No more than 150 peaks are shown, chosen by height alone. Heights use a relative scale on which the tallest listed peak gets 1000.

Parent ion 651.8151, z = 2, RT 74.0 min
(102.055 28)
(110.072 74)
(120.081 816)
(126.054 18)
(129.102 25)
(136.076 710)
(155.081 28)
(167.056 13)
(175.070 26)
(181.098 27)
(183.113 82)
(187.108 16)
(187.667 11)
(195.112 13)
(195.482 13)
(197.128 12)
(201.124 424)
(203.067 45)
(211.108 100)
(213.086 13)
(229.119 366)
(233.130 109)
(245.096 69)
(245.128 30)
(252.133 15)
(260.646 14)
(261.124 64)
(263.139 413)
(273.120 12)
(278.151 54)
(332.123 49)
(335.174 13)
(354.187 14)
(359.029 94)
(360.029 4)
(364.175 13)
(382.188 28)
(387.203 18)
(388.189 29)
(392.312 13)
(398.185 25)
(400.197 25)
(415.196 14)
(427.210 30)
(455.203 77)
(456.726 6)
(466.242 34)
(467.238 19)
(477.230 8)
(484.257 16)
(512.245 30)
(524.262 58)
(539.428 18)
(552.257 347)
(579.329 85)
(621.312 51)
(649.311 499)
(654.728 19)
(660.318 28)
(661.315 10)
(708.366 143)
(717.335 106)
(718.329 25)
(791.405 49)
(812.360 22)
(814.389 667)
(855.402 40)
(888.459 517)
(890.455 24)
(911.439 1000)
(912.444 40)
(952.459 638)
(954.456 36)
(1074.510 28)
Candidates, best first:
1. EVYPPGPYHPF [0.99]
Formula: C65H83N13O16
Calculated mass: 1301.6081 Da
Precursor mass error: +5.8 ppm
Intensity explained: 70%
Bonds covered: 7 of 10
Source protein: Neurosecretory protein VGF (VGF, O15240)
Position in protein: 536-546
Species: Homo sapiens
Stretches of unproven order: E1-V2, P7-Y8, P10-F11
What each peak is: 102.06 (a1) | 110.07 (imm. H) | 120.08 (imm. F) | 136.08 (imm. Y) | 155.08 (int PG) | 195.11 (int PP) | 201.12 (a2) | 211.11 (b2-H2O) | 229.12 (b2) | 233.13 (int YP-CO) | 245.13 (y2-H2O) | 252.13 (int PPG) | 261.12 (int YP) | 263.14 (y2) | 382.19 (y3-H2O) | 398.19 (int PYH) | 400.20 (y3) | 415.20 (int YPPG) | 455.20 (int GPYH) | 552.26 (int PGPYH) | 649.31 (int PPGPYH) | 660.32 (y5) | 717.34 (y6) | 814.39 (y7) | 911.44 (y8) | 912.44 (y8 13C) | 1074.51 (y9)

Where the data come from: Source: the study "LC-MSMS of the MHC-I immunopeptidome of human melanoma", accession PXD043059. The biological source of the sample is Homo sapiens. Experimental condition: extract: MHC class I immunoprecipitated peptides. No protease digestion was performed before the peptides were measured. These spectra were measured on orbitrap.